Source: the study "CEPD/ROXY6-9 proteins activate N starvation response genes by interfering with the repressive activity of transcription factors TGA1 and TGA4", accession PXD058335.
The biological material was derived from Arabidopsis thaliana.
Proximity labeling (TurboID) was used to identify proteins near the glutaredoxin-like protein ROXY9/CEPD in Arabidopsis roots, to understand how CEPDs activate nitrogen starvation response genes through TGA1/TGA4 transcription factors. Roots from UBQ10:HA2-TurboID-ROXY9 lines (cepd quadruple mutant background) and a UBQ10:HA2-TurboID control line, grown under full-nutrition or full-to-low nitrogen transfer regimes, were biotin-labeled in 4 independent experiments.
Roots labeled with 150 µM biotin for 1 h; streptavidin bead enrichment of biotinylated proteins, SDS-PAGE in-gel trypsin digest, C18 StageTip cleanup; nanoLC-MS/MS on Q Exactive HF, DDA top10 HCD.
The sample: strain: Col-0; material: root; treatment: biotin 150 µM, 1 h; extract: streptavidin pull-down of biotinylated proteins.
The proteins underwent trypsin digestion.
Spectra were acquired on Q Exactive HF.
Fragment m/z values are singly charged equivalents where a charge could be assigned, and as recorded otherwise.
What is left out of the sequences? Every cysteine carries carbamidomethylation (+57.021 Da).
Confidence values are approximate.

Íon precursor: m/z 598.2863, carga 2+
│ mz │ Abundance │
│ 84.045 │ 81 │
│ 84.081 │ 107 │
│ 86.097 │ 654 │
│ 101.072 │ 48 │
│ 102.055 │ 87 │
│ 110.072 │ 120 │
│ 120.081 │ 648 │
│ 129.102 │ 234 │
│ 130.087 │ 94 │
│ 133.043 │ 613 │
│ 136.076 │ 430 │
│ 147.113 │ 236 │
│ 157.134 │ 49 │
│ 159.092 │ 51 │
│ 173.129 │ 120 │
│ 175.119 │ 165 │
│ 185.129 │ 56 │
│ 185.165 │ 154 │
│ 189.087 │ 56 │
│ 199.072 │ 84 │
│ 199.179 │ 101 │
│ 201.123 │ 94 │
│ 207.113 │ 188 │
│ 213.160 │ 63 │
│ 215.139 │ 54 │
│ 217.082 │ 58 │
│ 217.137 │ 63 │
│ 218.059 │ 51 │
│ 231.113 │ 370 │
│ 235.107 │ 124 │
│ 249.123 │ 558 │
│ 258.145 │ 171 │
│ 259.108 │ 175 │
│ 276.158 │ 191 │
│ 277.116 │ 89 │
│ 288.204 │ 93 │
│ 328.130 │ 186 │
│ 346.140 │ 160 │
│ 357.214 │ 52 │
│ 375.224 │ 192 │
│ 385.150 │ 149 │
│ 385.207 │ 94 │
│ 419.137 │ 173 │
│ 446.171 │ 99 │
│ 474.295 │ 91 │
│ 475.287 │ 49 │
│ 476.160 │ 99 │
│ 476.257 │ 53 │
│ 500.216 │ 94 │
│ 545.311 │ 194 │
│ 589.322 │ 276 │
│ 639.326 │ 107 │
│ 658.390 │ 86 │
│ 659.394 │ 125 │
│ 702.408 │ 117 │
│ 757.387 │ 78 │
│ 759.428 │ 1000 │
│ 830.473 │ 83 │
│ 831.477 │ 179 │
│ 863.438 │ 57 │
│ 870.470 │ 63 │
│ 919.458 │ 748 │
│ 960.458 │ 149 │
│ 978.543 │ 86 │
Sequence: EFCGLDVVEK - confident
PTMs: only the fixed ones
Elemental formula: C52H82N12O18S
Theoretical neutral mass: 1194.5591 Da
Intensity explained: 61%
Backbone bonds with an ion: 8 of 9
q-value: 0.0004
Neutral mass: 1194.558 Da
Explained peaks: 147.113 = y1 | 276.158 = y2 | 375.224 = y3 | 474.295 = y4 | 589.322 = y5 | 702.408 = y6 | 759.428 = y7 | 919.458 = y8 | 277.116 = b2 | 129.102 = y1-H2O | 130.087 = y1-NH3 | 258.145 = y2-H2O | 357.214 = y3-H2O | 259.108 = b2-H2O | 419.137 = b3-H2O | 476.160 = b4-H2O | 102.055 = a1 | 249.123 = a2 | 218.059 = internal CG | 385.207 = internal GLDV | 446.171 = internal CGLD | 84.045 = immonium E-H2O | 84.081 = immonium K-NH3 | 86.097 = immonium L/I | 120.081 = immonium F | 133.043 = immonium C(cam)